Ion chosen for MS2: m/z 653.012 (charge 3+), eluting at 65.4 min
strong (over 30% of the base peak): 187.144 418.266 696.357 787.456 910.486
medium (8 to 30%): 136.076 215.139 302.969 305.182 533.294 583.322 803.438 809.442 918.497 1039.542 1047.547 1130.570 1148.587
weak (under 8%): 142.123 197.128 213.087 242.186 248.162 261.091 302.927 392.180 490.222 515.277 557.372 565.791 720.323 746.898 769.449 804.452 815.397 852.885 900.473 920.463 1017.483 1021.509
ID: LTLKTTEMETIYDLGTK (99%)
Modified residues: none; Formula: C86H145N19O30S; Calculated monoisotopic mass: 1956.0125 Da; Share of listed intensity explained: 79%; Cleavages seen: 11 of 16; Protein's organism: Homo sapiens; Neutral mass: 1956.014 Da; Order not shown by the fragments: L1-T2, L3-T5, T6-E7, T16-K17
Identified fragments: 248.162 y2, 305.182 y3, 418.266 y4, 533.294 y5, 696.357 y6, 809.442 y7, 910.486 y8, 1039.542 y9, 215.139 b2, 557.372 b5, 787.456 b7, 918.497 b8, 1047.547 b9, 1148.587 b10, 515.277 y5-H2O, 197.128 b2-H2O, 769.449 b7-H2O, 1130.570 b10-H2O, 565.791 b10-H2O²⁺, 187.144 a2, 242.186 int LK, 261.091 int EM, 392.180 int IYD, 136.076 immonium Y

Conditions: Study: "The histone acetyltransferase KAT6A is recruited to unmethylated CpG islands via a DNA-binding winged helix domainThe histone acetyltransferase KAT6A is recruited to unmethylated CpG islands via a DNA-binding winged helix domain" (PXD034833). Material from Homo sapiens was analysed. Cleavage enzyme: trypsin. Fragmentation by HCD; spectra measured on Q Exactive HF.